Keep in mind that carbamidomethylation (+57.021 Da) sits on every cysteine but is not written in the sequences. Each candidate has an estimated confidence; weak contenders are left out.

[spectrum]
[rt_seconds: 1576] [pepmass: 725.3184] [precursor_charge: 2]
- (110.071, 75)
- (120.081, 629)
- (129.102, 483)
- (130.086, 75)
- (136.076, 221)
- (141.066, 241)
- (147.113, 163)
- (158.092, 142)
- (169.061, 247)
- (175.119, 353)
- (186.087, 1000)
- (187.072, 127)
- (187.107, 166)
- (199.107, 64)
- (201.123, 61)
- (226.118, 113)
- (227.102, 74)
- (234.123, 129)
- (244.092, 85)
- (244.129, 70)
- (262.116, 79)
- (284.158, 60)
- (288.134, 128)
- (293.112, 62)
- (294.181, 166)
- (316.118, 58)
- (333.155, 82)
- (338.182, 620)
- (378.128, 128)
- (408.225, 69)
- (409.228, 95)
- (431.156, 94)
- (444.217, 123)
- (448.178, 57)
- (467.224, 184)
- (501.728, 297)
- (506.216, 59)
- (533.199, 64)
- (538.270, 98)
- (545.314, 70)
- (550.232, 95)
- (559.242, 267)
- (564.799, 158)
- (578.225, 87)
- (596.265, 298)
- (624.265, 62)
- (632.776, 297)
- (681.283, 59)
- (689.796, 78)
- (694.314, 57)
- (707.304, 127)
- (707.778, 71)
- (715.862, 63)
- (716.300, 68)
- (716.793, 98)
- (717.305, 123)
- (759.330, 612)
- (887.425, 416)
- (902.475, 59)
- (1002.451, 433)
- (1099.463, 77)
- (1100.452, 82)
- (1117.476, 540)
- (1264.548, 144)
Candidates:
1. ANFN(deam)DKYEEYR - 99%
Monoisotopic mass: 1448.6208 Da
Share of listed intensity explained: 69%
Bond coverage: 10 of 10
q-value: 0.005
Annotation: 175.119 = y1 | 338.182 = y2 | 467.224 = y3 | 596.265 = y4 | 759.330 = y5 | 887.425 = y6 | 444.217 = y6^2 | 1002.451 = y7 | 501.728 = y7^2 | 1117.476 = y8 | 559.242 = y8^2 | 1264.548 = y9 | 632.776 = y9^2 | 689.796 = y10^2 | 186.087 = b2 | 333.155 = b3 | 448.178 = b4 | 1099.463 = y8-H2O | 1100.452 = y8-NH3 | 550.232 = y8-H2O^2 | 624.265 = y9-NH3^2 | 681.283 = y10-NH3^2 | 169.061 = b2-NH3 | 431.156 = b4-NH3 | 158.092 = a2 | 234.123 = int NF-CO | 244.129 = int DK | 262.116 = int NF | 293.112 = int YE | 378.128 = int FN(deam)D | 120.081 = immonium F | 136.076 = immonium Y

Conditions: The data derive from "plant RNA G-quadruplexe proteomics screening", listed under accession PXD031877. Sample from Arabidopsis thaliana. The sample: material: 7-day-old seedling lysate. The proteins were cleaved with trypsin. Instrument used: Q Exactive HF-X.